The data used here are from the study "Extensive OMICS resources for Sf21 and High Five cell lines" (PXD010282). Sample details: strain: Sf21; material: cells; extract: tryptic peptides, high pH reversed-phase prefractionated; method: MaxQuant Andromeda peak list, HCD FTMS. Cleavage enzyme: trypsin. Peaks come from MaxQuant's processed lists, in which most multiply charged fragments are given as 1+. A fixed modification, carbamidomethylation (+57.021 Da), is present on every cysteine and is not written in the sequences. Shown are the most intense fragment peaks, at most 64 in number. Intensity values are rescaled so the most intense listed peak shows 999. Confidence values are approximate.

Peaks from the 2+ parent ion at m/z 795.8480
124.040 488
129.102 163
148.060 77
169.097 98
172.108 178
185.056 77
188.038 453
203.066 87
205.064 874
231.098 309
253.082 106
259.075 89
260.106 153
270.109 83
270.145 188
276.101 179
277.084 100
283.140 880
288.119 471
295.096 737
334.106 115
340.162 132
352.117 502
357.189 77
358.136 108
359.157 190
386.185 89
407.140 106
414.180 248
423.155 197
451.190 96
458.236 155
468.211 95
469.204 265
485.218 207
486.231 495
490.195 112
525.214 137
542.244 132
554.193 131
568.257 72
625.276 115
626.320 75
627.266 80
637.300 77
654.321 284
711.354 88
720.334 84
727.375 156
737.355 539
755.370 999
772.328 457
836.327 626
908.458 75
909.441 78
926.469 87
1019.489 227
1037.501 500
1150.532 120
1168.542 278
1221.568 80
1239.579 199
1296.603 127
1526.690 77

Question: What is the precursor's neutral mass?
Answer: Result 1589.681 Da; calc: (m/z − 1.00728) × 2.

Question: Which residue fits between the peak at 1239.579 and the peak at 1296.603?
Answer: The gap is 57.024, which matches glycine (G), residue mass 57.021.

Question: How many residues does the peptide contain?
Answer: A total of 16 residues.

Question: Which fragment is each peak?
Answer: 148.060 is y1 | 295.096 is y2 | 352.117 is y3 | 423.155 is y4 | 554.193 is y5 | 836.327 is y8 | 357.189 is b4 | 486.231 is b5 | 654.321 is b7 | 755.370 is b8 | 909.441 is b10 | 1037.501 is b11 | 1168.542 is b12 | 1239.579 is b13 | 1296.603 is b14 | 231.098 is y2-CH4SO | 277.084 is y2-H2O | 288.119 is y3-CH4SO | 334.106 is y3-H2O | 359.157 is y4-CH4SO | 490.195 is y5-CH4SO | 772.328 is y8-CH4SO | 169.097 is b2-NH3 | 340.162 is b4-NH3 | 469.204 is b5-NH3 | 637.300 is b7-NH3 | 737.355 is b8-H2O | 1019.489 is b11-H2O | 1150.532 is b12-H2O | 1221.568 is b13-H2O | 458.236 is a5 | 727.375 is a8 | 205.064 is internal-GM(ox) | 260.106 is internal-QM | 270.145 is internal-PAT | 276.101 is internal-AGM(ox) | 283.140 is internal-PGQ | 358.136 is internal-GGNE | 407.140 is internal-MAGM(ox) | 414.180 is internal-PGQM | 485.218 is internal-PGQMA

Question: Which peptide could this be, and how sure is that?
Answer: KGGNEPATPGQMAGM(ox)E
Chance of being right: 0.99
Other contenders: none found